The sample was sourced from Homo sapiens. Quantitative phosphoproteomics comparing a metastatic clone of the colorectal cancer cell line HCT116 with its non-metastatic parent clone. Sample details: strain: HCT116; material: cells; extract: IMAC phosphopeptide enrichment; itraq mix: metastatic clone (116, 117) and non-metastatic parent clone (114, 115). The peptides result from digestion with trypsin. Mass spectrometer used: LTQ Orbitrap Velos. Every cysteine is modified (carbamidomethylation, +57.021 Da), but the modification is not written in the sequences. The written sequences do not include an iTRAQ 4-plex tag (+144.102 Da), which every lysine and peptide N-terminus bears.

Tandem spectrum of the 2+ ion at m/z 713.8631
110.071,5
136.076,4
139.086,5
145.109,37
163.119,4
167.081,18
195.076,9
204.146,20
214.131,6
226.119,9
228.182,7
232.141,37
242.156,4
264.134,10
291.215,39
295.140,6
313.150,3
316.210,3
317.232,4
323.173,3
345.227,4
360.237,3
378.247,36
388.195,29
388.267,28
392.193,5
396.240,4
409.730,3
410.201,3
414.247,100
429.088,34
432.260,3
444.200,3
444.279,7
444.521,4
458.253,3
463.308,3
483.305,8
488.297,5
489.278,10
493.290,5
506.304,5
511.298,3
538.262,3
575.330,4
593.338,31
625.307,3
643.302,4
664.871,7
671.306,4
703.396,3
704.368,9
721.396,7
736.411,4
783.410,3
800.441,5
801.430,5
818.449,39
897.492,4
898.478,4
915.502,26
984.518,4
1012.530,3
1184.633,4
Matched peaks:
mz,ion
291.215,y1
378.247,y2
506.304,y3
593.338,y4
721.396,y5
818.449,y6
409.730,y6(2+)
915.502,y7
458.253,y7(2+)
232.141,b1
345.227,b2
360.237,y2-18
488.297,y3-18
489.278,y3-17
575.330,y4-18
704.368,y5-17
800.441,y6-18
801.430,y6-17
897.492,y7-18
898.478,y7-17
984.518,y8-98
414.247,b3-98
511.298,b4-98
736.411,b6-98
204.146,a1
317.232,a2
664.871,p-98(2+)
226.119,internal-PQ
295.140,internal-PQS-18
313.150,internal-PQS
323.173,internal-PPQ
410.201,internal-PPQS
538.262,internal-PPQSQ
145.109,tag ion
Assignment: SLS(+79.97)PPQSQSK (99%)
PTMs: phosphorylation on S3
Protein match: BAR/IMD domain-containing adapter protein 2 (BAIAP2, Q9UQB8)
Location: 323-332
Measured neutral mass: 1425.712 Da
Order not fixed by the main ion series: none